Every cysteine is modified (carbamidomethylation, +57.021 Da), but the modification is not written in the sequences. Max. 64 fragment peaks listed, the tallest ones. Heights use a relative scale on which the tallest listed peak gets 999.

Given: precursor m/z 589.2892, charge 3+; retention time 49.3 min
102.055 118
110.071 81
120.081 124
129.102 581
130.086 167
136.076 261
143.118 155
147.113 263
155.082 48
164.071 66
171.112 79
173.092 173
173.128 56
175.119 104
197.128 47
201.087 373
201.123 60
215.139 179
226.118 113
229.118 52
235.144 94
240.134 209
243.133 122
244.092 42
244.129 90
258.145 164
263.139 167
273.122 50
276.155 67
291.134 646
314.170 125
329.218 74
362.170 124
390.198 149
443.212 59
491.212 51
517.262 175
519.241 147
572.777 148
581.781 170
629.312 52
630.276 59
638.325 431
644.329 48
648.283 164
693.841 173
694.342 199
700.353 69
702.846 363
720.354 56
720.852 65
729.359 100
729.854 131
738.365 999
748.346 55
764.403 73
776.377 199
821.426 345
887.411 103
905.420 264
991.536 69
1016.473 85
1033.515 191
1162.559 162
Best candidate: [+27.9949]-YVAEIEKEKEENEK
Estimated probability: 0.70
Other possibilities: none of these (0.30)
Peak assignments: 147.113 [y1 +K], 276.155 [y2 +E], 390.198 [y3 +N], 519.241 [y4 +E], 648.283 [y5 +E], 776.377 [y6 +K], 905.420 [y7 +E], 1033.515 [y8 +K], 517.262 [y8++], 1162.559 [y9 +E], 581.781 [y9++], 638.325 [y10++ +I], 702.846 [y11++ +E], 738.365 [y12++ +A], 291.134 [b2 +[+27.9949]-YV], 362.170 [b3 +A], 491.212 [b4 +E], 129.102 [y1-H2O], 130.086 [y1-NH3], 258.145 [y2-H2O], 630.276 [y5-H2O], 887.411 [y7-H2O], 572.777 [y9-H2O++], 693.841 [y11-H2O++], 729.359 [y12-H2O++], 729.854 [y12-NH3++], 273.122 [b2-H2O], 164.071 [a1], 263.139 [a2], 143.118 [int(VA-CO)], 171.112 [int(VA)], 173.092 [int(AE-CO)], 201.087 [int(AE)], 215.139 [int(EI-CO)], 243.133 [int(EI)], 244.092 [int(EN)], 314.170 [int(AEI)], 443.212 [int(AEIE)], 102.055 [E immonium], 136.076 [Y immonium], 694.342 [y11-H2O++ isotope]

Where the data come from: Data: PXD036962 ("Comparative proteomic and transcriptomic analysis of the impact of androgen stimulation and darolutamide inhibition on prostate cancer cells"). The sample analysed here came from Homo sapiens. Conditions of this sample: strain: VCaP; material: prostate cancer cell line. Digestion protease: trypsin. Instrument: Q Exactive Plus; fragmentation: HCD.